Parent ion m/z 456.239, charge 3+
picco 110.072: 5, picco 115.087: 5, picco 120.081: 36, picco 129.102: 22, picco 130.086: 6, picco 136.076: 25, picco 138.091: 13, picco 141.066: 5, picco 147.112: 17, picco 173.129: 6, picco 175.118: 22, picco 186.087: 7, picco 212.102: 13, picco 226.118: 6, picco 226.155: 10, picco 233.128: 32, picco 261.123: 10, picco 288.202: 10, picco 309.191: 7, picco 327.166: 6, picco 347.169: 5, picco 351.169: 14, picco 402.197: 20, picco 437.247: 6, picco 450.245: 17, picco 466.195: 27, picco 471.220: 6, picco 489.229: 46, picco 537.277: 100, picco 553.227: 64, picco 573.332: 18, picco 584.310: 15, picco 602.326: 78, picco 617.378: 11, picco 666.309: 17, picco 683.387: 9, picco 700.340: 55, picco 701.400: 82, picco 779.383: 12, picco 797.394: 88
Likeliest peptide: KPQTFVLSN[Deamidated]GM[Oxidation]K
Match confidence: 0.99
Mods: deamidation on N9 and oxidation on M11
Calculated mass: 1365.6962 Da
Share of listed intensity explained: 61%
Bond coverage: 8 of 11
Source protein: Predicted Zn-dependent peptidase (SAMN05444388_101391, A0A1M5GG65)
Residues: 37-48
Precursor neutral mass: 1365.695 Da
Order taken from the database: K1-P2, Q3-F5
Fragment matches:
120.08,immonium F
129.10,y1-H2O
130.09,y1-NH3
147.11,y1
226.12,internal PQ
226.16,b2
327.17,internal PQT
351.17,y3
402.20,y4-CH4SO
437.25,b4-H2O
466.20,y4
489.23,y5-CH4SO
537.28,b10^2
553.23,y5
584.31,b5-H2O
602.33,b5
666.31,y6
683.39,b6-H2O
701.40,b6

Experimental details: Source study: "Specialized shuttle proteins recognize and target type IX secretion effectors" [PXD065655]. The sample derives from Flavobacterium johnsoniae. Recorded for this sample: strain: CJ1827 (streptomycin-resistant derivative of ATCC 17061); material: cell lysate; medium: Casitone Yeast Extract (CYE); extract: anti-GFP co-immunoprecipitation after DSSO cross-linking. The proteins had been digested by trypsin. Data were collected on Q Exactive Plus. Note that fragments of known charge are reported as if singly charged.